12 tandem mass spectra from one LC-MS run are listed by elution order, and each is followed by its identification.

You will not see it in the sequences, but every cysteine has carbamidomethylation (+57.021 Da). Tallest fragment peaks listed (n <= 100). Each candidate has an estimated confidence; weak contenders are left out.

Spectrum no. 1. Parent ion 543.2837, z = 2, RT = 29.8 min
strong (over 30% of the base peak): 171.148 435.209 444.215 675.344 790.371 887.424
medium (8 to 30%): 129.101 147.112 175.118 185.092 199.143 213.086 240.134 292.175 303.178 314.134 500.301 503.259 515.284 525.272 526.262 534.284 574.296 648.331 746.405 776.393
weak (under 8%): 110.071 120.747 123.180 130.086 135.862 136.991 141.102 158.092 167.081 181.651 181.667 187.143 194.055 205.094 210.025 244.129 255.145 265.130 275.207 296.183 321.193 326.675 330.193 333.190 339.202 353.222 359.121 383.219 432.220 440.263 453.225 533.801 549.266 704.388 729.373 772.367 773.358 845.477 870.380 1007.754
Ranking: {"VVPDTAAEQR": 0.99}
Formula: C45H76N14O17
Precursor mass error: +1.4 ppm
Bond coverage: 8 of 9
Source protein: Exodeoxyribonuclease 7 large subunit (xseA, P9WF31)
Location: 265-274
Identified fragments:
ion	m/z
y1-NH3+	158.092
a2+	171.148
y1+	175.118
internal PD-CO	185.092
b2+	199.143
internal PD	213.086
internal TAA	244.129
y2+	303.178
internal PDT	314.134
y3+	432.220
y8-H2O++	435.209
y8++	444.215
y4+	503.259
p-H2O++	534.284
y5+	574.296
y6+	675.344
y7-H2O+	772.367
y7+	790.371
y8+	887.424

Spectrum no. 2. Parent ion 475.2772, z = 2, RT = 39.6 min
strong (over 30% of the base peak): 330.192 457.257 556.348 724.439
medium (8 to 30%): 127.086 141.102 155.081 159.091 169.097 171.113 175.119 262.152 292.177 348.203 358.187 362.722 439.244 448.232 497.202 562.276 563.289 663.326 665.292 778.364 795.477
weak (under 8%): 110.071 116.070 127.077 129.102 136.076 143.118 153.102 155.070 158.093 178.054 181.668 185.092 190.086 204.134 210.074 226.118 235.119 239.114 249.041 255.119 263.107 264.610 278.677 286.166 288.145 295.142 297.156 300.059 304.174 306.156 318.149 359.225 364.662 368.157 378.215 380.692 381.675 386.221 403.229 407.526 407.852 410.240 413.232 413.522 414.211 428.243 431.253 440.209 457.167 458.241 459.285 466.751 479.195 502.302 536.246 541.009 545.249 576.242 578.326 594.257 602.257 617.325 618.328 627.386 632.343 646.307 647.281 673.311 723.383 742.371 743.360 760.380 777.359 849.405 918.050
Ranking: {"GPAPAPAQLK": 0.99}
Formula: C43H72N12O12
Precursor mass error: +0.6 ppm
Bond coverage: 4 of 9
Source protein: Probable PhiRv2 prophage protein (Rv2652c, P71949)
Location: 50-59
Identified fragments:
ion	m/z
a2+	127.086
y1-H2O+	129.102
b2+	155.081
b3+	226.118
y5++	278.677
y7++	362.722
y5+	556.348
y6+	627.386
y7+	724.439
y8+	795.477
Likely co-fragmented peptide: APHTEEPTNWSR, charge 3, m/z 475.56; its peaks: b2+ 169.097, y1+ 175.119, y2+ 262.152, b3+ 306.156, y3+ 448.232, b5+ 536.246, y4+ 562.276, y5+ 663.326, b6+ 665.292, y6+ 760.380

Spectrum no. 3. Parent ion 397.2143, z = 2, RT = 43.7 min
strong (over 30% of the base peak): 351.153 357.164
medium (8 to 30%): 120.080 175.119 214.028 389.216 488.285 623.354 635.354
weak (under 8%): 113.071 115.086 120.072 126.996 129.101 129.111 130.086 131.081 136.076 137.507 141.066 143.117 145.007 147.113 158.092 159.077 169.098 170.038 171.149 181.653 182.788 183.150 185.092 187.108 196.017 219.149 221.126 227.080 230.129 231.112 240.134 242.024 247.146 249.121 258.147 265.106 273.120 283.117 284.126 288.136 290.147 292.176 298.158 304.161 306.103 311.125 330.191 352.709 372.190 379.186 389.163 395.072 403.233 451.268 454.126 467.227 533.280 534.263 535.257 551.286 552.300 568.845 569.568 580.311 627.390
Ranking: {"GTFVVDR": 0.99}
Formula: C35H56N10O11
Precursor mass error: +1.3 ppm
Bond coverage: 5 of 6
Source protein: Alkyl hydroperoxide reductase E (ahpE, P9WIE3)
Location: 117-123
Identified fragments:
ion	m/z
imm F	120.080
a2+	131.081
b2-H2O+	141.066
y1-NH3+	158.092
b2+	159.077
y1+	175.119
y2-NH3+	273.120
b3-H2O+	288.136
y2+	290.147
y3-NH3+	372.190
y3+	389.216
y4+	488.285
y5+	635.354

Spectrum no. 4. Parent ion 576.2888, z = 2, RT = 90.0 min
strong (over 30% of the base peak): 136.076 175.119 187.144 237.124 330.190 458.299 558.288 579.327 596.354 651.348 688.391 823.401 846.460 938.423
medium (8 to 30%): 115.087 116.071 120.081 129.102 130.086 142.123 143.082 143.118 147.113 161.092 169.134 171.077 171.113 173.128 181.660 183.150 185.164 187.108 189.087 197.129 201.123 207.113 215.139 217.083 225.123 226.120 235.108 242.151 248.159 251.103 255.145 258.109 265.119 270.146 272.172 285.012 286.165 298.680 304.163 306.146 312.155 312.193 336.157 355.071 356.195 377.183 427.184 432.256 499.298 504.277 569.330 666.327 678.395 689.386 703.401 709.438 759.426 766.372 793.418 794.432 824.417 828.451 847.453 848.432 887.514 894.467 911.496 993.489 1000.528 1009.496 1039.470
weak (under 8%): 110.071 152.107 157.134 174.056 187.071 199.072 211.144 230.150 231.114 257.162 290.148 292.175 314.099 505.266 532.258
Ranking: {"AADTDVFSAVR": 0.99}
Formula: C49H78N14O18
Precursor mass error: +1.0 ppm
Bond coverage: 7 of 10
Source protein: Probable conserved transmembrane protein (Rv2536, P95017)
Location: 157-167
Identified fragments:
ion	m/z
a2+	115.087
imm F	120.081
b2+	143.082
y1+	175.119
y2-NH3+	257.162
b3+	258.109
y4+	432.256
y10-NH3++	532.258
y5+	579.327
y6+	678.395
y7+	793.418
y8+	894.467
y9+	1009.496
Likely co-fragmented peptide: LTDGDFTLDR, charge 2, m/z 576.78; its peaks: b2+ 215.139, y2+ 290.148, y4+ 504.277, y5+ 651.348, y6+ 766.372, y7+ 823.401, y8+ 938.423, y9+ 1039.470

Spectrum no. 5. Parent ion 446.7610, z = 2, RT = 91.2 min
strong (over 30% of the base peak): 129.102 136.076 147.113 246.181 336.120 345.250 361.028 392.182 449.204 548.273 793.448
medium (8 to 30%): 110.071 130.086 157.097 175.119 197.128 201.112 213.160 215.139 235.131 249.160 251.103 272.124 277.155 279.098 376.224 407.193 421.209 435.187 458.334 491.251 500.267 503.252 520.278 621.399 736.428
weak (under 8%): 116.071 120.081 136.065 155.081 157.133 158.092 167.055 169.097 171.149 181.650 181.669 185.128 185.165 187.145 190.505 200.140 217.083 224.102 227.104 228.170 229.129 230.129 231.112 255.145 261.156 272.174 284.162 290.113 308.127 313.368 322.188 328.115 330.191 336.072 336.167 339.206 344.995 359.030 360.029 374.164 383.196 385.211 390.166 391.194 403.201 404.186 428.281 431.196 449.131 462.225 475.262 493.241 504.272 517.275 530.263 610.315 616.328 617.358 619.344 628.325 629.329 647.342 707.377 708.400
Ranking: {"VGDYLVVK": 0.99}
Formula: C42H69N9O12
Precursor mass error: +1.0 ppm
Bond coverage: 7 of 7
Source protein: Uncharacterized protein Rv2302 (Rv2302, P9WLD5)
Location: 5-12
Identified fragments:
ion	m/z
a2+	129.102
y1-NH3+	130.086
imm Y	136.076
y1+	147.113
b2+	157.097
y2-H2O+	228.170
y2+	246.181
b3+	272.124
internal GDY	336.120
y3+	345.250
internal YLV	376.224
internal DYL	392.182
a4+	407.193
b4+	435.187
internal GDYL	449.204
y4+	458.334
internal DYLV	491.251
a5+	520.278
b5-H2O+	530.263
b5+	548.273
a6+	619.344
y5+	621.399
b6-H2O+	629.329
b6+	647.342
y6+	736.428
y7+	793.448

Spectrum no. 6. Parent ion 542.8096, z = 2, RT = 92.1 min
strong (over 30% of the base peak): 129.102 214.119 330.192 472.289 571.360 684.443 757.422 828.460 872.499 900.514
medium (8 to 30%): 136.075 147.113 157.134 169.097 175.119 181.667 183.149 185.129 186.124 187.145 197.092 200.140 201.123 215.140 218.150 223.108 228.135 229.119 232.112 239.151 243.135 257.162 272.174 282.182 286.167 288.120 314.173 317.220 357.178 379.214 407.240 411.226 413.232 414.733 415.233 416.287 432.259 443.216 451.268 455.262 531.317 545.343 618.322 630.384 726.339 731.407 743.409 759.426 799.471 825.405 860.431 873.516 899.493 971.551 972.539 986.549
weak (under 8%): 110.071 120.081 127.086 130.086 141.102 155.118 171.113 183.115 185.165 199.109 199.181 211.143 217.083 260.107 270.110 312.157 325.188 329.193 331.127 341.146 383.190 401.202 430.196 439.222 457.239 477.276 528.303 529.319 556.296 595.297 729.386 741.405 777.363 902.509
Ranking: {"GKAPIADVTGR": 0.90}
Formula: C46H81N15O15
Precursor mass error: +0.9 ppm
Bond coverage: 6 of 10
Source protein: DNA-directed RNA polymerase subunit beta' (rpoC, P9WGY7)
Location: 1042-1052
Identified fragments:
ion	m/z
b2-NH3+	169.097
y1+	175.119
b2+	186.124
b3-H2O+	239.151
b3+	257.162
y8++	414.733
y4-NH3+	415.233
y4+	432.259
y6+	618.322
y7+	731.407
y8+	828.460
y9+	899.493
Likely co-fragmented peptide: VNLEVDVVAK, charge 2, m/z 543.31; its peaks: y1+ 147.113, b2+ 214.119, y2+ 218.150, y3+ 317.220, y4+ 416.287, y5+ 531.317, y6+ 630.384, y7+ 759.426, y9+ 986.549

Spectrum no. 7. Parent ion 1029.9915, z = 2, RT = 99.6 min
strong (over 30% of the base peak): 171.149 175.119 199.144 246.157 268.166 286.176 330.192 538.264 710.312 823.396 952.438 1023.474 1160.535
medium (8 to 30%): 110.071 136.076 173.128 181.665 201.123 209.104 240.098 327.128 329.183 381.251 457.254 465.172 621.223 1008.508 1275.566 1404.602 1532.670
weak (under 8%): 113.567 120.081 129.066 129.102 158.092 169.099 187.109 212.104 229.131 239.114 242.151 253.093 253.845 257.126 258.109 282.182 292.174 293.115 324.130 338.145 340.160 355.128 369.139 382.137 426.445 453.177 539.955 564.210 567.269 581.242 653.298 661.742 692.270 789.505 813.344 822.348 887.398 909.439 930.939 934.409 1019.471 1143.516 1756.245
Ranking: {"VVSLQQEDHAELGDYEAR": 0.99}
Formula: C87H135N25O33
Precursor mass error: +1.5 ppm
Bond coverage: 14 of 17
Source protein: Probable succinate dehydrogenase [iron-sulfur subunit] (Succinic dehydrogenase) (Rv0248c, O53670)
Location: 148-165
Identified fragments:
ion	m/z
imm H	110.071
imm Y	136.076
y1-NH3+	158.092
internal VS-H2O	169.099
a2+	171.149
internal SL-CO	173.128
y1+	175.119
internal VS	187.109
b2+	199.144
internal SL	201.123
internal HA	209.104
y2-NH3+	229.131
internal QE-H2O	240.098
internal LQ	242.151
y2+	246.157
internal DH	253.093
internal QQ	257.126
internal QE	258.109
b3-H2O+	268.166
b3+	286.176
internal YE	293.115
internal DHA	324.130
internal SLQ	329.183
internal HAE	338.145
b4-H2O+	381.251
internal EDH	382.137
y4+	538.264
y5+	653.298
y6+	710.312
y14-NH3++	822.348
y7+	823.396
y15++	887.398
y8+	952.438
b9-NH3+	1019.471
y9+	1023.474
y10-NH3+	1143.516
y10+	1160.535
y11+	1275.566
y12+	1404.602
y13+	1532.670

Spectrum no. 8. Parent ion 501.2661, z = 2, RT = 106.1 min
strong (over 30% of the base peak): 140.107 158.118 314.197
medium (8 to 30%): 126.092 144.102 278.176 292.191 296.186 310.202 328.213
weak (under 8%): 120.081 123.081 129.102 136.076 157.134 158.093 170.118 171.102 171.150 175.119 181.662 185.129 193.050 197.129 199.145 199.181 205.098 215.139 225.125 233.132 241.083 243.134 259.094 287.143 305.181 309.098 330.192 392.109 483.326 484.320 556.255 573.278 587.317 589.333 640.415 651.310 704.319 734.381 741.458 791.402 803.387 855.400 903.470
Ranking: {"VVVMPWDR": 0.90}
Formula: C46H72N12O11S
Precursor mass error: +1.2 ppm
Bond coverage: 4 of 7
Source protein: ESX-1 secretion-associated protein EspI (espI, P9WJC5)
Location: 621-628
Identified fragments:
ion	m/z
y1-NH3+	158.093
a2+	171.150
y1+	175.119
b2+	199.145
y4++	287.143
y4-NH3+	556.255
y4+	573.278
y5+	704.319
y6+	803.387

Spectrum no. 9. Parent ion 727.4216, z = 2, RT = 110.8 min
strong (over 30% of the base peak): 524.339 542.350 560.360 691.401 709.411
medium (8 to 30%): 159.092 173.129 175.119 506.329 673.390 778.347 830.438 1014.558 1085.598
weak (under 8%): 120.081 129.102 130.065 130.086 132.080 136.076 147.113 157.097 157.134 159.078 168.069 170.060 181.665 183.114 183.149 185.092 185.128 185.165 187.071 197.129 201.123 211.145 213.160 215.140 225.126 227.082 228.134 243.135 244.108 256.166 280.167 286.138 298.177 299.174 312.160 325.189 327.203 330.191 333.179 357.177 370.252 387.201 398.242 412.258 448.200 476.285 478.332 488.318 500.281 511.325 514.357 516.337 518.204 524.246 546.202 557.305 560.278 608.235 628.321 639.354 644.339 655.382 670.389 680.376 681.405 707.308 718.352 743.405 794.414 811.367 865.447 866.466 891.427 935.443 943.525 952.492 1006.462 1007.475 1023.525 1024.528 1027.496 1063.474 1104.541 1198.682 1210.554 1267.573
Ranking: {"GVVIAAISVSGPIDR": 0.90}
Formula: C64H112N18O20
Precursor mass error: -0.9 ppm
Bond coverage: 11 of 14
Source protein: Probable transcriptional regulatory protein (Rv2989, O53238)
Location: 195-209
Identified fragments:
ion	m/z
a2+	129.102
b2+	157.097
y1+	175.119
b3+	256.166
y4+	500.281
b6+	511.325
y5+	557.305
y6+	644.339
y7+	743.405
y8+	830.438
y9+	943.525
y10+	1014.558
y11+	1085.598
y12+	1198.682
Likely co-fragmented peptide: LPSIPMVQECASANGFTVTR, charge 3, m/z 726.70; its peaks: b2+ 211.145, b3+ 298.177, y4+ 476.285, b6+ 639.354, y6+ 680.376, y7+ 794.414, y9+ 952.492, y10+ 1023.525

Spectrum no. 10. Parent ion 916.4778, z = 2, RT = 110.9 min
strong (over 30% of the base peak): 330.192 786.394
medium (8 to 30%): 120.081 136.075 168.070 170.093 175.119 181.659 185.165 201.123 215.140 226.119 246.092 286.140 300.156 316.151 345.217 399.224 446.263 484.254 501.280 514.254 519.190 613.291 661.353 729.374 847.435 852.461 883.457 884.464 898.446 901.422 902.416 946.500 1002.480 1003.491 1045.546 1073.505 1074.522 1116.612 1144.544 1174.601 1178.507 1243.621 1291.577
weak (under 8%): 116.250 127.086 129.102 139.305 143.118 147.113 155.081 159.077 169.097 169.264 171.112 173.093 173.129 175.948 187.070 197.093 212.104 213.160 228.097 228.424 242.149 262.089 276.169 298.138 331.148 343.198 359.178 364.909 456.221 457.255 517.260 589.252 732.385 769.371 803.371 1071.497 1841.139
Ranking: {"DAITSGIEVVWTNTPTK": 0.90}
Formula: C81H130N20O28
Precursor mass error: +2.6 ppm
Bond coverage: 9 of 16
Source protein: Catalase-peroxidase (katG, P9WIE5)
Location: 311-327
Identified fragments:
ion	m/z
y1-H2O+	129.102
y1+	147.113
a2+	159.077
b2+	187.070
b3+	300.156
y3+	345.217
y4+	446.263
y6+	661.353
b8-H2O+	769.371
y7+	847.435
y8+	946.500
y10+	1174.601
Likely co-fragmented peptide: NMITGAAQM(ox)DGAILVVAATDGPMPQTR, charge 3, m/z 915.78; its peaks: y1+ 175.119, b2+ 246.092, y2+ 276.169, b3+ 359.178, y4+ 501.280, y6+ 729.374, y7+ 786.394, y8+ 901.422, y10+ 1073.505, y11+ 1144.544

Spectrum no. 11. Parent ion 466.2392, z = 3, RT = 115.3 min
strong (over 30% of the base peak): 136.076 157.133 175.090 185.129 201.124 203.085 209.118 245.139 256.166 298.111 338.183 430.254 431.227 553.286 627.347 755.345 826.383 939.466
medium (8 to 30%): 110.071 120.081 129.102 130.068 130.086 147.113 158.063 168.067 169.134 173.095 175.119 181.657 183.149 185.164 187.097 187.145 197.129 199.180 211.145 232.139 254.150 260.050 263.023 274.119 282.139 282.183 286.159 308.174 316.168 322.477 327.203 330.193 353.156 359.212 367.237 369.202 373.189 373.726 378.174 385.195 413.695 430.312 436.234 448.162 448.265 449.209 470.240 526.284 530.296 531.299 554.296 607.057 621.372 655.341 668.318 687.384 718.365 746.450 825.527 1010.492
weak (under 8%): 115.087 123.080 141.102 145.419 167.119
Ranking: {"MALAALASDSPHGR": 0.99}
Formula: C58H97N19O19S
Precursor mass error: +2.1 ppm
Bond coverage: 11 of 13
Source protein: Putative gluconeogenesis factor (Rv1422, P9WMU5)
Location: 58-71
Identified fragments:
ion	m/z
imm H	110.071
a2+	175.090
y1+	175.119
b2+	203.085
y2+	232.139
internal ALA	256.166
b3+	316.168
internal ALAA	327.203
y3+	369.202
y7++	378.174
y8++	413.695
y9++	470.240
y5+	553.286
y6+	668.318
y7+	755.345
y8+	826.383
y9+	939.466
y10+	1010.492

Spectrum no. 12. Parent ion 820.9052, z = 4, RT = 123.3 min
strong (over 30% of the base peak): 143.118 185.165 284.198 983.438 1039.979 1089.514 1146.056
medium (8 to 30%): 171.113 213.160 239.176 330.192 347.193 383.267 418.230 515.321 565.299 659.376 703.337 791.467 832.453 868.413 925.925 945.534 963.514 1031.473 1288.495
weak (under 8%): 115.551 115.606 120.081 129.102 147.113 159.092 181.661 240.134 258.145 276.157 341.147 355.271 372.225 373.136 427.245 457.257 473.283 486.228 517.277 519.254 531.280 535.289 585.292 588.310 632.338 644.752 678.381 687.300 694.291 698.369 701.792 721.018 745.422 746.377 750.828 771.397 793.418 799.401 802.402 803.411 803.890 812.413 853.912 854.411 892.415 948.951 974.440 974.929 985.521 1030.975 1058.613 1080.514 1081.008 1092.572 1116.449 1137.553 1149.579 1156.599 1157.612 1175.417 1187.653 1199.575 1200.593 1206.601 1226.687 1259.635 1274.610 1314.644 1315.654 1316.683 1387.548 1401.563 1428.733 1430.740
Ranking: {"STTQLINPATEEVLASVDHTDANAVDDAVQR": 0.90}
Formula: C136H222N40O54
Precursor mass error: +1.9 ppm
Bond coverage: 9 of 30
Source protein: Putative succinate-semialdehyde dehydrogenase [NADP(+)] 2 (aldC, O33340)
Location: 2-32
Identified fragments:
ion	m/z
y4+	473.283
b5+	531.280
y5+	588.310
y6+	703.337
y7+	802.402
y17++	892.415
y18++	948.951
b11+	1156.599
y12+	1274.610
Likely co-fragmented peptide: AVIVIDDEDRENEGDLIFAAEK, charge 3, m/z 821.08; its peaks: y1+ 147.113, b2+ 171.113, y2+ 276.157, b3+ 284.198, y3+ 347.193, b4+ 383.267, y4+ 418.230, y5+ 565.299, y6+ 678.381, y7+ 791.467, y9+ 963.514, y11+ 1206.601

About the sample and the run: In terms of species, the sample is from Mycobacterium tuberculosis H37Rv. The peptides come from proteins digested with trypsin. What were the spectra measured on? Orbitrap Eclipse.